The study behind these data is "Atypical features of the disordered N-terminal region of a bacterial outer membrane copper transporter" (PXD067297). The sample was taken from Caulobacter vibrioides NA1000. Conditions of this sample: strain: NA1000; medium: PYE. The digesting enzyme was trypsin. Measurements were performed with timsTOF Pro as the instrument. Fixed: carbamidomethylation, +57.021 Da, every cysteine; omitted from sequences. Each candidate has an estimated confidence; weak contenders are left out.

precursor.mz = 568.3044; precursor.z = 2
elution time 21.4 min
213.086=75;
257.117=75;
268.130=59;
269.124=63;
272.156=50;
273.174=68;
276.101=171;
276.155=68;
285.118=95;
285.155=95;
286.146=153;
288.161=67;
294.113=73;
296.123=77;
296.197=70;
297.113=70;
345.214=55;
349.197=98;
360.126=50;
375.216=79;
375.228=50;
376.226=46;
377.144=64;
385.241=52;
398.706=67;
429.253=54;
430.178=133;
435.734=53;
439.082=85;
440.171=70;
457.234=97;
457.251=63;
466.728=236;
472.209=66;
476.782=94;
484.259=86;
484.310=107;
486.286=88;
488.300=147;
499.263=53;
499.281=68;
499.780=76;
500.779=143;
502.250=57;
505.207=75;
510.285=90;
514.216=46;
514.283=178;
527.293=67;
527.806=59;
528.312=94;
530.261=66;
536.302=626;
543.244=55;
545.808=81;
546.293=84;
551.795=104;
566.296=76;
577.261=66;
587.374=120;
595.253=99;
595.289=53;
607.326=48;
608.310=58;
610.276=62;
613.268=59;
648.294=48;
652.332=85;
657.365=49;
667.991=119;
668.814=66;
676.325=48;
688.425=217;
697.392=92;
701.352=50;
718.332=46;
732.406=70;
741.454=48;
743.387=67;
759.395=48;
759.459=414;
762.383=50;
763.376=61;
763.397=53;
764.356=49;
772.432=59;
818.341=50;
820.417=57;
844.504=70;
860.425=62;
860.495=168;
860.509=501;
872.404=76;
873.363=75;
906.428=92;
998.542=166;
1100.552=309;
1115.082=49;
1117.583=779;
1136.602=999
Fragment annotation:
mz,ion
276.155,y2+ +EK
375.228,y3+ +V
488.300,y4+ +L
587.374,y5+ +V
688.425,y6+ +T
759.459,y7+ +A
860.509,y8+ +T
276.101,b2+ +M(ox)Q
377.144,b3+ +T
648.294,b6+ +ATV
741.454,y7-H2O+
360.126,b3-NH3+
430.178,b4-H2O+
743.387,b7-H2O+
536.302,precursor-CH4SO++
First choice: M(ox)QTATVLVEK - firm
Modified residues: oxidation on M1
Calculated monoisotopic mass: 1134.5955 Da
Bonds covered: 7 of 9
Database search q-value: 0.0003